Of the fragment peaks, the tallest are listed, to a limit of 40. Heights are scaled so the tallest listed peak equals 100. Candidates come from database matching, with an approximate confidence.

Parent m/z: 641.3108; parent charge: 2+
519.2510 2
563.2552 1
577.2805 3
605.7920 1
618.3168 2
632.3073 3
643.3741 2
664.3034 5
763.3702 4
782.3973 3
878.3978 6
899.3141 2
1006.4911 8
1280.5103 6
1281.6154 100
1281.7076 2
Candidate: AGFKDVTLC[Carbamidomethyl]DR [secure, 99%]
Modifications: carbamidomethylation on C9; Matched intensity: 91%; Bonds covered: 7 of 10; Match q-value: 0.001; Order not fixed by the main ion series: L8-R11
Ions assigned: parent = 1281.6154, y8 = 1006.4911, y7 = 878.3978, y5 = 664.3034, y6 = 763.3702, parent-18^2 = 632.3073, y9^2 = 577.2805, b5 = 519.2510, b6 = 618.3168, y4 = 563.2552, y10^2 = 605.7920

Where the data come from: Proteins were subjected to digestion with trypsin.